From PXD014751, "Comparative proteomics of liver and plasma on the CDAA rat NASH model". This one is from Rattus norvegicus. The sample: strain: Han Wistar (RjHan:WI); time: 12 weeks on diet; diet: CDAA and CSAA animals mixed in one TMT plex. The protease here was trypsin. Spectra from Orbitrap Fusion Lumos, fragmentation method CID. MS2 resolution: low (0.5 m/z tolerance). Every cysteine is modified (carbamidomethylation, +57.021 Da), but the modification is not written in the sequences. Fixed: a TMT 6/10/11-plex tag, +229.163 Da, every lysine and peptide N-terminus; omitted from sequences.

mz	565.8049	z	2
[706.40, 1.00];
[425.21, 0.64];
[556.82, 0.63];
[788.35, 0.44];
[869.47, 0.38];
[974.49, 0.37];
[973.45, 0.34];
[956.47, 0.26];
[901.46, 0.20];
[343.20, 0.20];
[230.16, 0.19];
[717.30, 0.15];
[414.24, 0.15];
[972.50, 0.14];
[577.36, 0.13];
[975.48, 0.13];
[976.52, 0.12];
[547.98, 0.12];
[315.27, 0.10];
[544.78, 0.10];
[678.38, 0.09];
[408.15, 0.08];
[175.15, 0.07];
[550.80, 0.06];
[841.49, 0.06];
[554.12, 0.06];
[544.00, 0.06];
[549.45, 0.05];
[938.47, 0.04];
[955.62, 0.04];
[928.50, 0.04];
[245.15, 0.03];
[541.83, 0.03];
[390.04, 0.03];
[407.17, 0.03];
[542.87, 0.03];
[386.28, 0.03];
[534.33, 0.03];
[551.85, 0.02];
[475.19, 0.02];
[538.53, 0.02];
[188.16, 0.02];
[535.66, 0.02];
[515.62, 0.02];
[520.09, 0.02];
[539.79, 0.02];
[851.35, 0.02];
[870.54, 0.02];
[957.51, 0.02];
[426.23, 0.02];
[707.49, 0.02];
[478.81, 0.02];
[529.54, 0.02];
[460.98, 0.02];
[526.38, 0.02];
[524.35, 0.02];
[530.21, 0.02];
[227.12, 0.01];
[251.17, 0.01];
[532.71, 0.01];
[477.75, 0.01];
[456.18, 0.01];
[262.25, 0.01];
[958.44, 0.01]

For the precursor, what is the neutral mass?
1129.595 Da, where the mass equals 2 times (m/z − 1.00728).

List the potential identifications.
{"LAYEYSR": "99%"}

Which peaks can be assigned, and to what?
m/z 175.15: y1
m/z 245.15: y2-NH3
m/z 315.27: a1
m/z 343.20: b1
m/z 386.28: a2
m/z 407.17: y3-H2O
m/z 408.15: y3-NH3
m/z 414.24: b2
m/z 425.21: y3
m/z 426.23: y3 13C
m/z 549.45: a3
m/z 554.12: y4
m/z 556.82: parent-H2O++
m/z 577.36: b3
m/z 678.38: a4
m/z 706.40: b4
m/z 707.49: b4 13C
m/z 717.30: y5
m/z 788.35: y6
m/z 841.49: a5
m/z 869.47: b5
m/z 870.54: b5 13C
m/z 928.50: a6
m/z 938.47: b6-H2O
m/z 956.47: b6
m/z 957.51: b6 13C

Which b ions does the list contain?
b1, b2, b3, b4, b5 and b6.

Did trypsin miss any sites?
No, none.

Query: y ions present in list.
y1, y3, y4, y5 and y6.